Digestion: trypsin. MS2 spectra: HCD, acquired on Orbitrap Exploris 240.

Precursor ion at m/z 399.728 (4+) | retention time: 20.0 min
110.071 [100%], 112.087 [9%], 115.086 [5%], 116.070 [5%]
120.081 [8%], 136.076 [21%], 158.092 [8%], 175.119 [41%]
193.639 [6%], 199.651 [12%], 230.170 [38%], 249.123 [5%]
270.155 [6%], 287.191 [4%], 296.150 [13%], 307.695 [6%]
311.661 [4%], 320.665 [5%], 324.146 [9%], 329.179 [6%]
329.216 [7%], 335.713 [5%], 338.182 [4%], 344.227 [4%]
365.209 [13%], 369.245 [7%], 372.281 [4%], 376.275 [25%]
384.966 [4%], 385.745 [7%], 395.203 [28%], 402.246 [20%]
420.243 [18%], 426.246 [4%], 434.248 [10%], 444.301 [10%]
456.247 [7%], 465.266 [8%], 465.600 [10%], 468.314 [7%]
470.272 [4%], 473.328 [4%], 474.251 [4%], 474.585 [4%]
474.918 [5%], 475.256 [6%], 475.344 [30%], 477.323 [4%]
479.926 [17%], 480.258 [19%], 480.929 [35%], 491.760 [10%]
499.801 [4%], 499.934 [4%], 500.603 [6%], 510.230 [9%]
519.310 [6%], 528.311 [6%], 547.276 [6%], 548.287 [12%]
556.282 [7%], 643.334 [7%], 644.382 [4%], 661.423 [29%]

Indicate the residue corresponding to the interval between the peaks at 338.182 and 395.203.
The gap is 57.021, which matches glycine (G), residue mass 57.021.

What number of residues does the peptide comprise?
Number of residues: 9.

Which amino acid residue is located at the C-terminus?
It is arginine (R).

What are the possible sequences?
(tmt)-RVEDK(tmt)DGYR [confident]

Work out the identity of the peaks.
112.087 Imm-R-NH3; 136.076 Imm-Y; 158.092 y1-NH3; 175.119 y1; 193.639 b1++; 230.170 whole tag; 307.695 b3++; 338.182 y2; 365.209 b4++; 395.203 y3; 420.243 b7+++; 434.248 y5++; 468.314 b2-NH3; 491.760 y6++; 510.230 y4; 547.276 y7-H2O++; 556.282 y7++